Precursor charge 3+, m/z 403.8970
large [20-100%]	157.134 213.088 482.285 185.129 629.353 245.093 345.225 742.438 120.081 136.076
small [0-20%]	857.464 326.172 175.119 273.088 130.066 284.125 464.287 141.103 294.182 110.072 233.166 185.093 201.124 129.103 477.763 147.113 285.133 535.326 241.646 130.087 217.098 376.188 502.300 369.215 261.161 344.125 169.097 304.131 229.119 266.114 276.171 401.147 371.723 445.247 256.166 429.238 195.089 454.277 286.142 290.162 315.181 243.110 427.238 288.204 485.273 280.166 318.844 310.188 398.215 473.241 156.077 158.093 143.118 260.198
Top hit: ALAPDLFHGLR
Confidence: 99%
Modifications: none; Precursor error: +2.1 ppm; From protein: Leucine-rich repeat transmembrane neuronal protein 1 (LRRTM1, Q86UE6); Residues: 151-161; Residues the ladder does not order: A1-L2
Assigned peaks: y1 +R (175.12); y2 +L (288.20); y3 +G (345.23); y4 +H (482.29); y4++ (241.65); y5 +F (629.35); y5++ (315.18); y6 +L (742.44); y6++ (371.72); y7 +D (857.46); y7++ (429.24); y8++ +P (477.76); y8+++ (318.84); b2 +AL (185.13); b3 +A (256.17); y1-NH3 (158.09); a2 (157.13); int(AP-CO) (141.10); int(AP) (169.10); int(PD-CO) (185.09); int(HG) (195.09); int(DL-CO) (201.12); int(PD) (213.09); int(DL) (229.12); int(LF-CO) (233.17); int(LF) (261.16); int(APD) (284.13); int(FH) (285.13); int(PDL) (326.17); int(DLF) (376.19); int(PDLF) (473.24); immonium H (110.07); immonium F (120.08)

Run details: The biological source of the sample is Homo sapiens. MS2 fragmentation method: HCD.